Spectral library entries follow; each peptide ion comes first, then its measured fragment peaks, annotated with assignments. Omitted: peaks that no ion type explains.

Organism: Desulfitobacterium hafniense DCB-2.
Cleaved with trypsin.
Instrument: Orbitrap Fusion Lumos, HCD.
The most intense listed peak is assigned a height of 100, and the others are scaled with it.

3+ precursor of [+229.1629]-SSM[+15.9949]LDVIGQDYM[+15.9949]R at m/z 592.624
136.076 6 Y immonium
158.093 4 y1-17
175.120 17 y1
186.088 5 int(GQ)
229.119 13 int(LD)
230.171 10 whole tag
258.157 5 y2-64
301.116 11 int(GQD)
317.204 8 b1
322.156 3 y2
376.241 5 a2
386.226 17 b2-18
404.236 27 b2
421.221 35 y3-64
485.220 9 y3
487.274 14 b3-64
533.261 3 b3-18
536.249 14 y4-64
551.272 78 b3
600.247 8 y4
600.358 6 b4-64
636.362 5 a4
664.308 13 y5-64
664.357 15 b4
715.385 90 b5-64
721.329 100 y12-18(2+)
728.306 4 y5
779.384 99 b5
785.328 30 y6
814.454 12 b6-64
834.413 39 y7-64
850.458 6 a6
878.452 24 b6
898.412 8 y7
933.482 9 y8-64
1048.509 4 y9-64
Match probability: 0.99

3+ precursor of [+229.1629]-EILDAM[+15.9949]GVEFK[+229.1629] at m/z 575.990
102.055 1 E immonium
120.081 6 F immonium
157.098 3 int(GV)
177.070 3 int(M[+15.9949]G-28)
201.124 2 int(LD-28)
205.065 6 int(M[+15.9949]G)
219.081 2 int(AM[+15.9949])
229.119 4 int(LD)
230.171 21 whole tag
276.103 2 int(AM[+15.9949]G)
304.134 2 int(M[+15.9949]GV)
331.220 3 a1
334.108 1 int(DAM[+15.9949])
359.215 15 b1
376.278 51 y1
404.744 2 y5(2+)
444.305 5 a2
472.300 27 b2
523.347 51 y2
557.389 2 a3
585.384 18 b3
634.380 15 y3-18
652.390 68 y3
672.416 1 a4
700.411 100 b4
743.454 4 a5
751.459 5 y4
753.438 2 b5-18
771.449 71 b5
790.470 2 y5-18
808.481 15 y5
854.486 7 b6-64
911.508 11 b7-64
918.485 10 b6
975.506 15 b7
Match probability: 0.99

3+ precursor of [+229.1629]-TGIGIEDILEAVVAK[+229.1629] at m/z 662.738
102.055 2 E immonium
143.118 3 int(GI-28)
171.113 2 int(GI)
173.093 1 int(EA-28)
201.088 2 int(EA)
215.140 2 int(IE-28)
227.067 4 int(ED-18)
227.176 1 int(IL)
230.171 8 whole tag
243.135 10 int(IE)
245.078 9 int(ED)
300.157 2 int(GIE)
314.172 3 int(LEA)
331.219 2 b1
358.162 2 int(IED)
376.278 26 y1
388.241 2 b2
415.184 3 int(GIED)
447.315 45 y2
473.331 2 a3
501.326 9 b3
546.384 42 y3
558.348 20 b4
643.437 3 a5
645.453 16 y4
671.432 23 b5
716.490 10 y5
772.480 1 a6
800.475 9 b6
827.523 1 y6-18
845.533 7 y6
897.492 2 b7-18
915.502 100 b7
958.618 2 y7
1000.592 2 a8
1010.576 1 b8-18
1028.587 35 b8
1141.671 5 b9
1270.714 3 b10
1341.751 2 b11
Match probability: 0.99

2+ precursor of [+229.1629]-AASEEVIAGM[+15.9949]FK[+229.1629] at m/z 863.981
230.171 84 whole tag
273.213 36 a1
301.208 31 b1
344.251 7 a2
346.126 3 int(SEE)
372.246 22 b2
376.277 27 y1
417.163 5 int(ASEE)
431.283 6 a3
459.278 14 b3
523.346 19 y2
560.326 14 a4
588.321 27 b4
606.383 10 y3-64
663.405 35 y4-64
689.369 20 a5
699.354 3 b5-18
717.364 100 b5
727.402 3 y4
734.442 35 y5-64
788.437 21 a6
798.441 3 y5
816.433 73 b6
831.980 63 precursor-64(2+)
847.526 25 y6-64
901.522 12 a7
929.517 44 b7
946.596 10 y7-64
1000.554 24 b8
1057.576 17 b9
1075.640 10 y8-64
1140.612 7 b10-64
1204.681 6 y9-64
1287.686 4 b11-64
1291.714 9 y10-64
1362.750 7 y11-64
Match probability: 0.99

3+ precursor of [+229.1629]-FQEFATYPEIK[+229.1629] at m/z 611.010
102.056 2 E immonium
120.082 33 F immonium
136.077 90 Y immonium
155.083 4 int(AT-18)
173.093 2 int(AT)
191.119 2 int(FA-28)
199.109 24 int(PE-28)
219.114 3 int(FA)
227.104 30 int(PE)
230.172 28 whole tag
233.130 2 int(YP-28)
261.125 2 int(YP)
340.189 3 int(PEI)
349.229 2 y4-18(2+)
349.247 5 a1
358.234 24 y4(2+)
376.279 55 y1
377.242 18 b1
390.169 1 int(YPE)
477.306 5 a2
489.364 72 y2
505.302 29 b2
600.397 8 y3-18
606.350 17 a3
618.408 45 y3
634.345 88 b3
697.450 2 y4-18
715.461 100 y4
753.419 12 a4
781.414 45 b4
824.457 6 a5
852.452 38 b5
878.526 4 y5
925.505 8 a6
935.489 44 b6-18
953.500 23 b6
979.574 1 y6
1088.570 3 a7
1098.554 2 b7-18
1116.565 2 b7
Match probability: 0.99

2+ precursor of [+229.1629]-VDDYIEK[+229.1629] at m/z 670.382
136.076 8 Y immonium
230.171 100 whole tag
301.245 19 a1
329.240 14 b1
376.278 29 y1
394.126 5 int(DDY)
444.268 29 b2
487.310 11 y2-18
505.321 26 y2
559.295 96 b3
618.405 15 y3
661.378 2 precursor-18(2+)
694.364 10 a4
722.360 37 b4
781.469 29 y4
807.449 9 a5
835.444 18 b5
896.497 14 y5
936.492 4 a6
964.487 15 b6
1011.524 18 y6
Match probability: 0.99